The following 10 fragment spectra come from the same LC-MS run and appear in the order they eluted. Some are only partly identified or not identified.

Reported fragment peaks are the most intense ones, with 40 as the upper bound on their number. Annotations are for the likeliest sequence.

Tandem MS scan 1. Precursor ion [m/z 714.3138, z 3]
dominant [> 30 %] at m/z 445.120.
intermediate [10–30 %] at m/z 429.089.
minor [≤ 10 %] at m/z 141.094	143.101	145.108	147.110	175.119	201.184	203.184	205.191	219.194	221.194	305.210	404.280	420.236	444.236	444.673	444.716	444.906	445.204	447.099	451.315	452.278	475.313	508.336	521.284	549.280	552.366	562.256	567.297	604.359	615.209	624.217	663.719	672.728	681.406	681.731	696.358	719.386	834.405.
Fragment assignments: no ion series assigned
Best hit: no confident match
Measured neutral mass: 2139.920 Da

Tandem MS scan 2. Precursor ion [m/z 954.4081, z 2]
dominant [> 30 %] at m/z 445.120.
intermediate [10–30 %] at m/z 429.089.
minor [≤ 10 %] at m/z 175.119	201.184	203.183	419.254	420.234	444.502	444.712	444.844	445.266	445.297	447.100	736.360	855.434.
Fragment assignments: no ion series assigned
Best hit: none found
Measured neutral mass: 1906.802 Da

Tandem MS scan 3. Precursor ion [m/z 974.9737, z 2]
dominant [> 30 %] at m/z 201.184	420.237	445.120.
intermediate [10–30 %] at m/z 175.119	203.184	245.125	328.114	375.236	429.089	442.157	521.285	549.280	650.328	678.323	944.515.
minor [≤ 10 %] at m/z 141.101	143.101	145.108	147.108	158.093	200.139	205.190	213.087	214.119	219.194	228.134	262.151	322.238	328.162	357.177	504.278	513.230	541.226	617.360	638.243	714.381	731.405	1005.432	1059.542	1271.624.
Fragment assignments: 175.119 is y1 +R | 262.151 is y2 +S | 375.236 is y3 +I | 504.278 is y4 +E | 617.360 is y5 +I | 731.405 is y6 +N | 944.515 is y8 +NV | 1059.542 is y9 +D | 1271.624 is y11 +PD | 420.237 is b1 +(itraq8)-D | 549.280 is b2 +E | 678.323 is b3 +E | 1005.432 is b6 +PDD | 158.093 is y1-NH3 | 245.125 is y2-NH3 | 714.381 is y6-NH3 | 521.285 is a2 | 650.328 is a3 | 200.139 is internal NI-CO | 213.087 is internal PD | 214.119 is internal NV | 228.134 is internal NI | 328.114 is internal PDD | 328.162 is internal NVN | 357.177 is internal NIE | 442.157 is internal PDDN | 541.226 is internal PDDNV
Best hit: (itraq8)-DEEPDDNVNIEISR
Conf.: confident, 99%
Not ruled out: none in contention
Theoretical neutral mass: 1947.9328 Da; Precursor mass error: +0.0 ppm; Measured neutral mass: 1947.933 Da

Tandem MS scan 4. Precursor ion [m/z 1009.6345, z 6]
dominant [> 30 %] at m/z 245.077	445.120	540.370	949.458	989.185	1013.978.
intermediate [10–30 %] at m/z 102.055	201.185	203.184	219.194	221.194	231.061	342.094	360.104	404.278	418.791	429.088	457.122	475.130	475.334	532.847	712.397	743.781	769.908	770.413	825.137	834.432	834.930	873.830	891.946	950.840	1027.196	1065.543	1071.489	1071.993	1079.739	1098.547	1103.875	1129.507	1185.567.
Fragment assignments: no ion series assigned
Best hit: not identified
Measured neutral mass: 6051.763 Da

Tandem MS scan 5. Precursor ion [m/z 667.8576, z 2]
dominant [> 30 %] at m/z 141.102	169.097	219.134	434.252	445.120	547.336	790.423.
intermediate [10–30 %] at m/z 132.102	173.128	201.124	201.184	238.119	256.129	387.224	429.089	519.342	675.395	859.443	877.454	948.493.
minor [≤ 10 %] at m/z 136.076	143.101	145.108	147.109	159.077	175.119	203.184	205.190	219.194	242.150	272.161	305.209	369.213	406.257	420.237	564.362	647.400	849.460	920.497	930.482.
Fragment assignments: 132.102 is y1 +I | 219.134 is y2 +S | 387.224 is y4 +PA | 434.252 is b1 +(itraq8)-E | 547.336 is b2 +L | 675.395 is b3 +Q | 790.423 is b4 +D | 877.454 is b5 +S | 948.493 is b6 +A | 201.124 is y2-H2O | 272.161 is y3-H2O | 369.213 is y4-H2O | 859.443 is b5-H2O | 930.482 is b6-H2O | 406.257 is a1 | 519.342 is a2 | 647.400 is a3 | 849.460 is a5 | 920.497 is a6 | 141.102 is internal AP-CO | 159.077 is internal SA | 169.097 is internal AP | 238.119 is internal SAP-H2O | 242.150 is internal LQ | 256.129 is internal SAP | 305.209 is whole tag
Best hit: (itraq8)-ELQDSAPASI
Conf.: confident, 98%
Not ruled out: none in contention
Theoretical neutral mass: 1333.7032 Da; Precursor mass error: -1.9 ppm; Measured neutral mass: 1333.701 Da

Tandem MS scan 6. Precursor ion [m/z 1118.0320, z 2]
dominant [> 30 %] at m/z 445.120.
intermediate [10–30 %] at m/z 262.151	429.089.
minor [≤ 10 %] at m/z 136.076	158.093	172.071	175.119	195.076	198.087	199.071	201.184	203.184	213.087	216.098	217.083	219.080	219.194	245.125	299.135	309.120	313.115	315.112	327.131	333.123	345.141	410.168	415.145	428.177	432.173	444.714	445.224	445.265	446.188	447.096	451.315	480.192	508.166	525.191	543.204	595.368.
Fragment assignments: 451.315 is y1 +K(itraq8) | 595.368 is y3 +GS | 345.141 is b3 +(ac)-STN | 446.188 is b4 +T | 213.087 is b2-H2O | 327.131 is b3-H2O | 428.177 is b4-H2O | 543.204 is b5-H2O | 136.076 is imm Y
Best hit: (ac)-STNTDLSLSSYDEGQGSK(itraq8)
Conf.: tentative, 60%
Not ruled out: none in contention
Measured neutral mass: 2234.049 Da

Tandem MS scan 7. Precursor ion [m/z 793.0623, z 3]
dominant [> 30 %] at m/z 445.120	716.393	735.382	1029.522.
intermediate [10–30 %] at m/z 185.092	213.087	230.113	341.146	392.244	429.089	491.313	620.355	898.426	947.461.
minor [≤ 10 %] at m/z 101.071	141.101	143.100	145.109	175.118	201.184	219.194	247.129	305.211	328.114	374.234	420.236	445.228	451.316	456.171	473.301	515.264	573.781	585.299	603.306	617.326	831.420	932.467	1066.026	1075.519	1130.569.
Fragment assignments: 247.129 is y2 +DL | 617.326 is y5 +RDV | 716.393 is y6 +V | 831.420 is y7 +D | 932.467 is y8 +T | 1029.522 is y9 +P | 515.264 is y9(2+) | 1130.569 is y10 +T | 392.244 is b1 +(itraq8)-S | 491.313 is b2 +V | 620.355 is b3 +E | 735.382 is b4 +D | 947.461 is b6 +PD | 1075.519 is b7 +Q | 1066.026 is b17(2+) | 473.301 is b2-H2O | 185.092 is internal DP-CO | 213.087 is internal DP | 328.114 is internal DPD | 341.146 is internal PDQ | 456.171 is internal DPDQ | 101.071 is imm Q | 305.211 is whole tag
Best hit: (itraq8)-SVEDPDQATTPTDVRDVDL
Conf.: confident, 99%
Not ruled out: none in contention
Theoretical neutral mass: 2376.1599 Da; Precursor mass error: +2.2 ppm; Measured neutral mass: 2376.165 Da

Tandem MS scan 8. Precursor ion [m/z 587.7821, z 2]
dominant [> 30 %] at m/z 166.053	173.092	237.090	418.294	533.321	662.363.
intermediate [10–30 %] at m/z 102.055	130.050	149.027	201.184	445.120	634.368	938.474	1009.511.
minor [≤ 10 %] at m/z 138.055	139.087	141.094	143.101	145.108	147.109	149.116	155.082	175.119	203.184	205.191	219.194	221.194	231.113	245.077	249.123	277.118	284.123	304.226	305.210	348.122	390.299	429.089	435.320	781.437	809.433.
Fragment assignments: 166.053 is y1 +M(ox) | 237.090 is y2 +A | 418.294 is b1 +(itraq8)-I | 533.321 is b2 +D | 662.363 is b3 +E | 809.433 is b4 +F | 938.474 is b5 +E | 1009.511 is b6 +A | 173.092 is y2-CH4SO | 348.122 is y3-H2O | 390.299 is a1 | 634.368 is a3 | 781.437 is a4 | 245.077 is internal DE | 249.123 is internal EF-CO | 277.118 is internal EF | 102.055 is imm E | 305.210 is whole tag
Best hit: (itraq8)-IDEFEAM(ox)
Conf.: fairly confident, 90%
Not ruled out: none in contention
Theoretical neutral mass: 1173.5530 Da; Precursor mass error: -2.9 ppm; Measured neutral mass: 1173.550 Da

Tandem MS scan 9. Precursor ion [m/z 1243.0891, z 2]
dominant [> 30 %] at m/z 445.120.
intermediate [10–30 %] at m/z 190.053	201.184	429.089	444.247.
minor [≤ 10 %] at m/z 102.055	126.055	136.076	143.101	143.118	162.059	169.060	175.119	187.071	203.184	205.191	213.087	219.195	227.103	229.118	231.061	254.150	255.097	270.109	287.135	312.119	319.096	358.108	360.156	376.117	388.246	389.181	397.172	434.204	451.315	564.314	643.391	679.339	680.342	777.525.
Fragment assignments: 451.315 is y1 +K(itraq8) | 777.525 is y4 +RGL | 190.053 is b1 +(ac)-M(ox) | 319.096 is b2 +E | 376.117 is b3 +G | 255.097 is b2-CH4SO | 312.119 is b3-CH4SO | 358.108 is b3-H2O | 162.059 is a1 | 102.055 is imm E
Best hit: (ac)-M(ox)EGLDDGPDFLSEEDRGLK(itraq8)
Conf.: fairly confident, 90%
Not ruled out: none in contention
Theoretical neutral mass: 2484.1633 Da; Precursor mass error: +0.1 ppm; Measured neutral mass: 2484.164 Da

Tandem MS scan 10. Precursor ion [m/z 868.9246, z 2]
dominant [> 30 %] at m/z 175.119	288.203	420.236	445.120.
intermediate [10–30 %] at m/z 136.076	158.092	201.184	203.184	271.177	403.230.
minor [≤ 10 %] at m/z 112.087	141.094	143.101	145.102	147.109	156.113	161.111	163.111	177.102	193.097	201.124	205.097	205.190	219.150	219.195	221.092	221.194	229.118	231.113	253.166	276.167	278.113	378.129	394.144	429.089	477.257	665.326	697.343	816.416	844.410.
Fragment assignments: 175.119 is y1 +R | 844.410 is b9 | 158.092 is y1-NH3 | 112.087 is imm R-NH3
Best hit: (ac)-MISGGALTAVSTWMGGR
Conf.: tentative, 60%
Not ruled out: none in contention
Measured neutral mass: 1735.835 Da

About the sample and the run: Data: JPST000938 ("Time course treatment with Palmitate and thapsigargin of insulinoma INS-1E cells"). Sample source (organism): Rattus rattus. Conditions of this sample: material: INS-1E insulinoma cells; strain: INS-1E. The peptides result from digestion with trypsin. Instrument used: LTQ Orbitrap Velos. Fragmentation used: HCD.